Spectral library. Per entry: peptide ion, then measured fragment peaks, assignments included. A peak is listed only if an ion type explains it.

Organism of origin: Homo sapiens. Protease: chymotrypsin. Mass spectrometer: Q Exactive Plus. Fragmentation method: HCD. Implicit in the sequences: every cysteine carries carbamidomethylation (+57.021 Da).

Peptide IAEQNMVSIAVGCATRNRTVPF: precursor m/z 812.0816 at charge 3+
101.070	6	imm Q
102.054	7	imm E
120.079	10	imm F
143.118	4	AV-CO internal
157.134	29	a2
171.113	4	AV internal
173.092	5	AT internal
185.128	43	b2
201.087	12	AE internal
240.098	12	EQ-H2O internal
243.110	4	QN internal
258.108	11	EQ internal
263.140	18	y2
314.171	13	b3
329.146	8	AEQ internal
354.140	15	EQN-H2O internal
372.150	5	EQN internal
374.149	3	QNM internal
442.228	5	b4
539.244	12	b5-NH3
556.272	4	b5
611.315	3	y10++
639.821	9	y11++
687.308	4	b6
689.359	7	y12++
724.875	26	y13++
781.417	17	y14++
824.933	100	y15++
874.467	88	y16++
939.987	44	y17++
988.497	6	y18-NH3++
997.010	64	y18++
1052.528	14	y19-NH3++
1061.040	33	y19++
1061.542	47	y19++ M+1
1116.554	6	y20-H2O++
1117.051	10	y20-NH3++
1125.560	29	y20++
1152.566	6	y21-NH3++
1161.078	23	y21++
1360.682	3	y12-NH3
Confidence: very strong, 99%

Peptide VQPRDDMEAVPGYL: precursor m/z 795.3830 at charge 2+
101.071	3	imm Q
102.055	5	imm E
136.076	43	imm Y
155.081	33	PG internal
193.098	3	GY-CO internal
211.107	3	b2-NH3
221.092	6	GY internal
228.134	8	b2
254.148	5	VPG internal
295.165	27	y2
318.144	44	PGY internal
352.188	5	y3
449.238	100	y4
521.734	4	b9++
548.306	3	y5
711.345	5	b6
971.424	9	b8
1042.460	31	b9
1113.534	56	a10
1141.528	92	b10
1295.599	5	b12
1362.644	4	y12
Confidence: very strong, 99%

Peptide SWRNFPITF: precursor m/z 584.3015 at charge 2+
120.081	59	imm F
159.092	4	imm W
166.086	77	y1
183.149	22	PI-CO internal
211.144	12	PI internal
215.139	4	IT internal
246.124	5	a2
249.123	16	y2-H2O
267.134	100	y2
274.118	3	b2
294.181	3	PIT-H2O internal
312.192	10	PIT internal
346.169	9	b5++
385.691	4	b6-H2O++
386.183	10	b6-NH3++
394.696	47	b6++
430.221	6	b3
451.237	2	b7++
459.260	5	y4-H2O
477.270	5	y4
501.761	9	b8++
516.269	2	a4
544.263	13	b4
575.298	3	precursor-H2O++
604.302	3	WRNF internal
663.336	31	a5
674.304	6	b5-NH3
691.331	58	b5
788.379	7	b6
873.473	100	a7
894.484	5	y7
901.467	75	b7
974.523	10	a8
984.503	8	b8-H2O
1002.515	12	b8
Confidence: very strong, 99%